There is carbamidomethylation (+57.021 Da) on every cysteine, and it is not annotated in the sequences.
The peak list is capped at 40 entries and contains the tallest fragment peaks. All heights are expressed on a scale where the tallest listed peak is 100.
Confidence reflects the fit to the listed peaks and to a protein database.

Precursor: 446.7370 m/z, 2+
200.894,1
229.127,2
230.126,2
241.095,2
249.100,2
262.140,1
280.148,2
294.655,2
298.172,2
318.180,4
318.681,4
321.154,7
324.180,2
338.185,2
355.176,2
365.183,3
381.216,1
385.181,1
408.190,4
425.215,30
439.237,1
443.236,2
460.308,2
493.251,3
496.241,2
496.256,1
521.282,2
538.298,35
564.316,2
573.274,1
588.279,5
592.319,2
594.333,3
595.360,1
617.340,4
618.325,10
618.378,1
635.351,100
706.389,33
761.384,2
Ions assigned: 338.19: y2 +YR, 425.22: y3 +S, 538.30: y4 +L, 635.35: y5 +P, 318.18: y5++, 706.39: y6 +A, 355.18: b3 +WAP, 321.15: y2-NH3, 408.19: y3-NH3, 617.34: y5-H2O, 618.33: y5-NH3, 230.13: a2
Top candidate: WAPLSYR
Probability: 99%
Modifications: none
Chemical formula: C43H61N11O10
Monoisotopic mass: 891.4603 Da
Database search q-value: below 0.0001
Protein: DUF2849 domain-containing protein (CCNA_01176, A0A0H3C8U1)
Location: 67-73
Organism: Caulobacter vibrioides

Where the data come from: The sample analysed here came from Caulobacter vibrioides NA1000. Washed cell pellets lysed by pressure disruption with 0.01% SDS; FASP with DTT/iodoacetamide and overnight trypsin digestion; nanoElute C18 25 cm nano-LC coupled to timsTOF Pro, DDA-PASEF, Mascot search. Sample conditions: strain: NA1000; material: whole cells. Proteolytic enzyme: trypsin. For these measurements the instrument was timsTOF Pro.